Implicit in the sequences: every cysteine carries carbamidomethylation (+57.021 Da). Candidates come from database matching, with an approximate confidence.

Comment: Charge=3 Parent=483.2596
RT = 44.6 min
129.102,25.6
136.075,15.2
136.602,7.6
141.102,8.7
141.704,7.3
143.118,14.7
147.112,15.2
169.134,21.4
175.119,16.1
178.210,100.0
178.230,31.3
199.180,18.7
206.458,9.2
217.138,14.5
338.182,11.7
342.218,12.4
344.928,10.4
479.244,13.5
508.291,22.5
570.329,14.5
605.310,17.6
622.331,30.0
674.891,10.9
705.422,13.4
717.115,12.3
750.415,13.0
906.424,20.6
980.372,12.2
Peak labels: 136.075 -> Y immonium; 175.119 -> y1; 338.182 -> y2; 342.218 -> b2; 508.291 -> y4; 570.329 -> b4; 605.310 -> y5-NH3; 622.331 -> y5
Candidate peptides:
1. K(+114.04)VIDQQNGLYR (0.99)
Modified residues: a diglycine remnant of ubiquitin on K1
Formula: C62H102N20O20
Error: -0.7 ppm
Explained intensity: 27%

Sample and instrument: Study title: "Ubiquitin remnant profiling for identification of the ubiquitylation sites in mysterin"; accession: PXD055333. The sample is from Homo sapiens. Recorded for this sample: strain: HEK293T; material: cells; genotype: mysterin RING finger mutant (H4014N) overexpression; extract: K-ε-GG ubiquitin remnant peptide enrichment. Enzyme: trypsin. The fragmentation method was HCD, and the measurements were made on Orbitrap Fusion Lumos.